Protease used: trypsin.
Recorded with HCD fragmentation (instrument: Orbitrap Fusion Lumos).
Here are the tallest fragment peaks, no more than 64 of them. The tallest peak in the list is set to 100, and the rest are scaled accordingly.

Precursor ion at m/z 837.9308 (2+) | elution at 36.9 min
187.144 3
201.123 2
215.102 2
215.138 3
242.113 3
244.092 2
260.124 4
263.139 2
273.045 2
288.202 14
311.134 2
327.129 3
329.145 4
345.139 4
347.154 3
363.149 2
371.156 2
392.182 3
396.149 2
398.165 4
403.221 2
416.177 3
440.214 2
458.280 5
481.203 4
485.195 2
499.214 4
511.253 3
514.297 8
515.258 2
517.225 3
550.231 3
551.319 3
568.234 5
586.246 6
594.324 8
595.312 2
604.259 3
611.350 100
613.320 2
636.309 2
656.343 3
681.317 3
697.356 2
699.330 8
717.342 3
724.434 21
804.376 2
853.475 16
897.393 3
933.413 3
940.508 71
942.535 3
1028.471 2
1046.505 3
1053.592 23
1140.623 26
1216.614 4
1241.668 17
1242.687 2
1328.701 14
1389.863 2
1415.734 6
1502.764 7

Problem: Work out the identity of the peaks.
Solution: internal SI 201.123 | b3-H2O 242.113 | b3 260.124 | y2 288.202 | b4-H2O 329.145 | b4 347.154 | internal SSST 363.149 | b5-H2O 416.177 | y4 514.297 | b6-H2O 517.225 | y5-NH3 594.324 | b7-H2O 604.259 | y5 611.350 | y12-NH3^2 656.343 | b8-H2O 717.342 | y6 724.434 | b9-H2O 804.376 | y7 853.475 | b10-H2O 933.413 | y8 940.508 | b11-H2O 1046.505 | y9 1053.592 | y10 1140.623 | y11 1241.668 | y12 1328.701 | y13 1415.734 | y14 1502.764

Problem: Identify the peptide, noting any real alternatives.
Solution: TASSSTSISELPPEIR, probability 99%